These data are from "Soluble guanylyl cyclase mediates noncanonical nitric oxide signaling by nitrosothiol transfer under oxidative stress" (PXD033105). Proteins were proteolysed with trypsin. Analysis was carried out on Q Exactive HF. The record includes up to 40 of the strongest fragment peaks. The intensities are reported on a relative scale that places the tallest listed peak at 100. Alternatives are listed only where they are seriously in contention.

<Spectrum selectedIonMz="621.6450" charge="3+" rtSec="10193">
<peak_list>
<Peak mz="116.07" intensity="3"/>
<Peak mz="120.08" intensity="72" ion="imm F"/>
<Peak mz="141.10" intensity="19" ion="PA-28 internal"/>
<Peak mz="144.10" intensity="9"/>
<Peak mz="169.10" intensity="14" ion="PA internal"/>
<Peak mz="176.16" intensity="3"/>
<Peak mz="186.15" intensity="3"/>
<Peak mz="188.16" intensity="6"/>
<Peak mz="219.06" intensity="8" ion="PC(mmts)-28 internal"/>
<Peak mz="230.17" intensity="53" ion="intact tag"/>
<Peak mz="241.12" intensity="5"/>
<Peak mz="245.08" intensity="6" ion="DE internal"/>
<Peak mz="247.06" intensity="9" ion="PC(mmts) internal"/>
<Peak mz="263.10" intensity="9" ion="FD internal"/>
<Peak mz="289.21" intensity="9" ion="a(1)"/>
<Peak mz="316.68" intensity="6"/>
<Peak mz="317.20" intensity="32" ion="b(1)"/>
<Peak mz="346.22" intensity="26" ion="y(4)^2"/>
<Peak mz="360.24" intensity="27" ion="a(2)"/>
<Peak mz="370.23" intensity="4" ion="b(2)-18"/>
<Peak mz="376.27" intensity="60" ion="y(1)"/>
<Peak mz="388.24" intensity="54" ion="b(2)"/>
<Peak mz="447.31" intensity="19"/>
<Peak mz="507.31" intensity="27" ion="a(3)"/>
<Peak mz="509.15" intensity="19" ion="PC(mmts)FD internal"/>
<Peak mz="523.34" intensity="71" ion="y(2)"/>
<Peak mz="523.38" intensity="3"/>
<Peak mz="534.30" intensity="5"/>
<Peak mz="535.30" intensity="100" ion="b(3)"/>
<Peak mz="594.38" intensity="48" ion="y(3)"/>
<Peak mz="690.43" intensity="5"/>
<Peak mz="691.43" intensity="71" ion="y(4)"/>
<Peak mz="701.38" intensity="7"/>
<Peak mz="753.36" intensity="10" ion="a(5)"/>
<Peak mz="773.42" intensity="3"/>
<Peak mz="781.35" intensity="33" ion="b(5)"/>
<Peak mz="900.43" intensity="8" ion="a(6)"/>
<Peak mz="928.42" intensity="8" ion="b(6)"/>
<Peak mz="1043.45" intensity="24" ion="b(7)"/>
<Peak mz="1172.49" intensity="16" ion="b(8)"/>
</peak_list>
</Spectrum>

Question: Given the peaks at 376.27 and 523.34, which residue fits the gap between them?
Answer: Subtraction gives 147.07, which matches the residue mass of phenylalanine (F) (147.07).

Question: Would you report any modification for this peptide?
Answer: Yes, the peptide is modified: a TMT 6/10/11-plex tag on the N-terminus, methylthio (MMTS) blocking on C5 and a TMT 6/10/11-plex tag on K12.

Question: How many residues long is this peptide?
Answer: The peptide has 12 residues.

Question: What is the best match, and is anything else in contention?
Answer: (tmt)-SAFPC(mmts)FDEPAFK(tmt)
Confidence: 99%